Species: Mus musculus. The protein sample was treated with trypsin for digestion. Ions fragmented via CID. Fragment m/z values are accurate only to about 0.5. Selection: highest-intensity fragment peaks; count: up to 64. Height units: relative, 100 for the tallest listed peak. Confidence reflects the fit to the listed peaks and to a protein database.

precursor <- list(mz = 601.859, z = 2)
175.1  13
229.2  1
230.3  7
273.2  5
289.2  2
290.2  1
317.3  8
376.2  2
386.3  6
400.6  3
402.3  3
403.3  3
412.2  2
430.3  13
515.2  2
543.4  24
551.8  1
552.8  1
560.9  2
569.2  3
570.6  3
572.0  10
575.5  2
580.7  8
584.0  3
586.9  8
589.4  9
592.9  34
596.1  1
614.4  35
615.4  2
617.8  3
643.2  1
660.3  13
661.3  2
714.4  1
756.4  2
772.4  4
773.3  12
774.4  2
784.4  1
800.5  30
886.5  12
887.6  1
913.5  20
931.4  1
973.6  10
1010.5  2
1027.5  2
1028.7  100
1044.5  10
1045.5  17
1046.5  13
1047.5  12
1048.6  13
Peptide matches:
- (tmt)-SLLAWLDR, near certain, 99%
Calculated monoisotopic mass: 1201.7022 Da
Bond coverage: 7 of 7
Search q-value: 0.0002
Source protein: Connector enhancer of kinase suppressor of ras 2 (Cnksr2, Q80YA9)
Position in protein: 137-144
Observed mass: 1201.703 Da
Peak identities: [(175.1, "y1"), (273.2, "y2-NH3"), (289.2, "a1"), (317.3, "b1"), (386.3, "y3-NH3"), (402.3, "a2"), (430.3, "b2"), (543.4, "b3"), (589.4, "y4"), (592.9, "precursor-H2O++"), (614.4, "b4"), (615.4, "b4 M+1"), (660.3, "y5"), (661.3, "y5 M+1"), (772.4, "a5"), (773.3, "y6"), (774.4, "y6 M+1"), (800.5, "b5"), (886.5, "y7"), (887.6, "y7 M+1"), (913.5, "b6"), (1028.7, "b7")]